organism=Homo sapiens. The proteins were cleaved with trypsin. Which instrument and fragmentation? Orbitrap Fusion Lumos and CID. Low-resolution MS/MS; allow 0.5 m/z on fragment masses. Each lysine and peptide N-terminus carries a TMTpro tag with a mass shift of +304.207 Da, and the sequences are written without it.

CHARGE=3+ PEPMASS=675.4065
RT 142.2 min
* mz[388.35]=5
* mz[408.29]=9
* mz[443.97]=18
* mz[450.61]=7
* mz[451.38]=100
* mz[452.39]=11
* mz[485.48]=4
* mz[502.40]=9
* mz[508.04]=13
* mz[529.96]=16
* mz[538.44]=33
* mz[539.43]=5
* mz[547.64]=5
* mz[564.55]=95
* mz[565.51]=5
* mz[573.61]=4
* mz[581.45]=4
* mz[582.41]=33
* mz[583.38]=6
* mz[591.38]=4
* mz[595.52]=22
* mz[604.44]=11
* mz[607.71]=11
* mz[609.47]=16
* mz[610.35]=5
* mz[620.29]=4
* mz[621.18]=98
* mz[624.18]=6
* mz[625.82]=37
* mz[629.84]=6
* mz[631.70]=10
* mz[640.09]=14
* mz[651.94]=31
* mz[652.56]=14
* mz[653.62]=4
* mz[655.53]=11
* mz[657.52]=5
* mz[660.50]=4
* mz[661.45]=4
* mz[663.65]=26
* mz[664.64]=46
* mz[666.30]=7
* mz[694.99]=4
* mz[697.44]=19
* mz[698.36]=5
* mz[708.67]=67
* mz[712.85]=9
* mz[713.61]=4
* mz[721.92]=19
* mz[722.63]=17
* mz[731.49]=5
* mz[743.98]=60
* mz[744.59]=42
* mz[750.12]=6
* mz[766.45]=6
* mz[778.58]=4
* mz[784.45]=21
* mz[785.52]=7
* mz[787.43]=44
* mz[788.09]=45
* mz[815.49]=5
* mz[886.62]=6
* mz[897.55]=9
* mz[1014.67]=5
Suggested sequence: VQVLAAQLLSDMK
Confidence: 0.99
Also possible: nothing close
Chemical formula: C78[13C]14H160N18[15N]4O25S | Theoretical neutral mass: 2023.1997 Da | Explained intensity: 53% | Bond coverage: 9 of 12 | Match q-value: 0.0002 | Protein: MTOR-associated protein MEAK7 (MEAK7, Q6P9B6) | Protein positions: 162-174 | Organism: Homo sapiens | Observed mass: 2023.198 Da | Residues the ladder does not order: V1-L4
Labelled peaks:
* mz[388.35]=5 = n/a
* mz[408.29]=9 = b5++
* mz[443.97]=18 = b6++
* mz[450.61]=7 = n/a
* mz[451.38]=100 = y1
* mz[452.39]=11 = y1 isotope
* mz[485.48]=4 = n/a
* mz[502.40]=9 = n/a
* mz[508.04]=13 = b7++
* mz[529.96]=16 = n/a
* mz[538.44]=33 = n/a
* mz[539.43]=5 = n/a
* mz[547.64]=5 = n/a
* mz[564.55]=95 = b8++
* mz[565.51]=5 = n/a
* mz[573.61]=4 = n/a
* mz[581.45]=4 = n/a
* mz[582.41]=33 = y2
* mz[583.38]=6 = y2 isotope
* mz[591.38]=4 = n/a
* mz[595.52]=22 = n/a
* mz[604.44]=11 = n/a
* mz[607.71]=11 = n/a
* mz[609.47]=16 = n/a
* mz[610.35]=5 = n/a
* mz[620.29]=4 = n/a
* mz[621.18]=98 = b9++
* mz[624.18]=6 = n/a
* mz[625.82]=37 = n/a
* mz[629.84]=6 = n/a
* mz[631.70]=10 = n/a
* mz[640.09]=14 = n/a
* mz[651.94]=31 = n/a
* mz[652.56]=14 = n/a
* mz[653.62]=4 = n/a
* mz[655.53]=11 = b10-H2O++
* mz[657.52]=5 = n/a
* mz[660.50]=4 = n/a
* mz[661.45]=4 = n/a
* mz[663.65]=26 = n/a
* mz[664.64]=46 = b10++
* mz[666.30]=7 = n/a
* mz[694.99]=4 = n/a
* mz[697.44]=19 = y3
* mz[698.36]=5 = y3 isotope
* mz[708.67]=67 = n/a
* mz[712.85]=9 = n/a
* mz[713.61]=4 = n/a
* mz[721.92]=19 = b11++
* mz[722.63]=17 = n/a
* mz[731.49]=5 = n/a
* mz[743.98]=60 = n/a
* mz[744.59]=42 = b4
* mz[750.12]=6 = n/a
* mz[766.45]=6 = y4-H2O
* mz[778.58]=4 = n/a
* mz[784.45]=21 = y4
* mz[785.52]=7 = y4 isotope
* mz[787.43]=44 = b12++
* mz[788.09]=45 = n/a
* mz[815.49]=5 = b5
* mz[886.62]=6 = b6
* mz[897.55]=9 = y5
* mz[1014.67]=5 = b7